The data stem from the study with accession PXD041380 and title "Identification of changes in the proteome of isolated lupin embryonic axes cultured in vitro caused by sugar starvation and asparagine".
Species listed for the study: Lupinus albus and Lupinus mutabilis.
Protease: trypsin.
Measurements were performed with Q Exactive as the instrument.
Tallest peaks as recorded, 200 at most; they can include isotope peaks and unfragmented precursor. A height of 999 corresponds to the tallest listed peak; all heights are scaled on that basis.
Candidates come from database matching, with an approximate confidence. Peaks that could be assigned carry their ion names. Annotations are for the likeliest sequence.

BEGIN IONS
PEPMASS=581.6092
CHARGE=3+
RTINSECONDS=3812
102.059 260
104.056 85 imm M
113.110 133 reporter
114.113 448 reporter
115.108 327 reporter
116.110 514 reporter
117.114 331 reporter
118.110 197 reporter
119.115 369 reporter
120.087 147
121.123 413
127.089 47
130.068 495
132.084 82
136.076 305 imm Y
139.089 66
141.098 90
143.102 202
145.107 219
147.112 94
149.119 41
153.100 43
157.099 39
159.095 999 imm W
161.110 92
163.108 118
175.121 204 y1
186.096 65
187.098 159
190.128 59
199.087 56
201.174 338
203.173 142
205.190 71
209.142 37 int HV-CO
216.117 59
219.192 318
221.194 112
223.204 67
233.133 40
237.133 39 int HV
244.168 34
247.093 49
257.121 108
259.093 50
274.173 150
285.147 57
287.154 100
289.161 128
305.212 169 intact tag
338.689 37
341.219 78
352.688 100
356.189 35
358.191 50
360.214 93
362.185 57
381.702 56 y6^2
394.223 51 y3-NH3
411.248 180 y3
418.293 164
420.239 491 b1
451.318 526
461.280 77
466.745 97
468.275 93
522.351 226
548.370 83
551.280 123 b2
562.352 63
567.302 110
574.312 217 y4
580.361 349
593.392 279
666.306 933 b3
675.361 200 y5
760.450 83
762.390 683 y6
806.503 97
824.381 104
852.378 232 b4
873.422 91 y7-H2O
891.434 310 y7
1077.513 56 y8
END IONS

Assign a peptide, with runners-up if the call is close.
1. [iTRAQ8plex]-DMDWESTYHVR 99%

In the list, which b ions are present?
b1, b2, b3 and b4.

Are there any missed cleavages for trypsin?
None were missed.

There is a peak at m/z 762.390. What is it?
Identity of m/z 762.390: y6 - the last 6 residues (STYHVR), charge 1+.

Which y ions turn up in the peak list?
y1, y3, y4, y5, y6, y7 and y8.